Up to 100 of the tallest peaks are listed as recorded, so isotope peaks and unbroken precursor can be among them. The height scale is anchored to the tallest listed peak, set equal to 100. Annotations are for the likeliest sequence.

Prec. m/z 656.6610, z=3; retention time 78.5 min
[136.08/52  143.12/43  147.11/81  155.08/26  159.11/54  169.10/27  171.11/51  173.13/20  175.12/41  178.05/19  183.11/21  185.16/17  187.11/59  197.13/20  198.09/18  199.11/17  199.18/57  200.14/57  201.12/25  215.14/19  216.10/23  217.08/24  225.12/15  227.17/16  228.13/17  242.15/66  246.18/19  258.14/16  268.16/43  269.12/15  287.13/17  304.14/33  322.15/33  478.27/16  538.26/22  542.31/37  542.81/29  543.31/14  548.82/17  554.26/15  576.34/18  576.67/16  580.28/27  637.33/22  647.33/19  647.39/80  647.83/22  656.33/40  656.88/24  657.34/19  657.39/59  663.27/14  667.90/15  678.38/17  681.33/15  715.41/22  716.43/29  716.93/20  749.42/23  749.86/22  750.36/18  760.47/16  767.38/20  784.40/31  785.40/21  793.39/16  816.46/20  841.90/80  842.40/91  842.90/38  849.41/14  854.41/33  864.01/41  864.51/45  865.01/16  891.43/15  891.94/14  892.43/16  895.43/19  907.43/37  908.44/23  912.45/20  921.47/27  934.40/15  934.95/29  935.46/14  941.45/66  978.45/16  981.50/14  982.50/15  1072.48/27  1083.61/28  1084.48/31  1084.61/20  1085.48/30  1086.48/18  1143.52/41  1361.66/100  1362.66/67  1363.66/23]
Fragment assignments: y1 +K = 147.11, y2 +V = 246.18, y4 +TM = 478.27, y6 +SL = 678.38, y7 +A = 749.42, y9 +GD = 921.47, y13 = 1361.66, y13^2 = 681.33, y14^2 +H = 749.86, y16^2 +PS = 841.90, y17^2 +V = 891.43, y18^2 +S = 934.95, b2 +VS = 187.11, b2-H2O = 169.10, b3-H2O = 268.16, a2 = 159.11, int. PSH-H2O = 304.14, int. PSH = 322.15, int. PSHPED = 663.27, y14^2 M+1 = 750.36, y16^2 M+1 = 842.40, y16^2 M+2 = 842.90, y17^2 M+1 = 891.94, y17^2 M+2 = 892.43, y18^2 M+1 = 935.46, y13 M+1 = 1362.66, y13 M+2 = 1363.66
Plausible peptides: {"VSVPSHPEDVGDASLTMVK": "99%"}
Modified residues: none; Chemical formula: C84H138N22O30S; Calculated monoisotopic mass: 1966.9670 Da; Precursor error: -3.0 ppm; Explained intensity: 33%; Bonds covered: 11 of 18

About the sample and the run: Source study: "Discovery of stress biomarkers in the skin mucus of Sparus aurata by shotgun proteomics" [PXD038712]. Organism: Sparus aurata. Digestion: trypsin. The instrument in this experiment was Q Exactive.